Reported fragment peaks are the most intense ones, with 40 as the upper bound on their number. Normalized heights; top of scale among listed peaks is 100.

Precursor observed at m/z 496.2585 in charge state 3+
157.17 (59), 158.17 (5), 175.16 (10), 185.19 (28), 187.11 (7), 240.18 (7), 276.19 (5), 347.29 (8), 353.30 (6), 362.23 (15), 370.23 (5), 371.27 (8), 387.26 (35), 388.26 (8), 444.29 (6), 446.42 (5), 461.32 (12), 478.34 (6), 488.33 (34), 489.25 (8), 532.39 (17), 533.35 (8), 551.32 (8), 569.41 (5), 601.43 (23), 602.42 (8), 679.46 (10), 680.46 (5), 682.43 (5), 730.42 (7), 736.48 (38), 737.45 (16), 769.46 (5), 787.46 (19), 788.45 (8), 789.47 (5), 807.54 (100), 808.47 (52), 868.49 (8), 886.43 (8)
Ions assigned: 175.16 (y1), 387.26 (y3), 488.33 (y4), 601.43 (y5), 730.42 (y6), 787.46 (y7), 679.46 (y12^2), 371.27 (b3), 569.41 (b5), 886.43 (b8), 157.17 (y1-H2O), 769.46 (y7-H2O), 240.18 (b2-H2O), 353.30 (b3-H2O), 682.43 (b6-H2O), 868.49 (b8-H2O), 388.26 (y3 13C), 489.25 (y4 13C), 602.42 (y5 13C), 788.45 (y7 13C)
Peptide: EKLPTMGELTPDR
Match confidence: confident
Mods: none | Chemical formula: C63H107N17O22S | Monoisotopic mass: 1485.7497 Da | Mass error: +2.6 ppm | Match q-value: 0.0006 | Neutral mass: 1485.754 Da | Order not shown by the fragments: K2-L3, P4-T5, P11-D12

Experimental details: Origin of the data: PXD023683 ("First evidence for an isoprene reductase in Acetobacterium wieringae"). Proteins were subjected to digestion with trypsin. MS2 spectra: HCD, acquired on Orbitrap Fusion Lumos. Fragment m/z values are accurate only to about 0.5.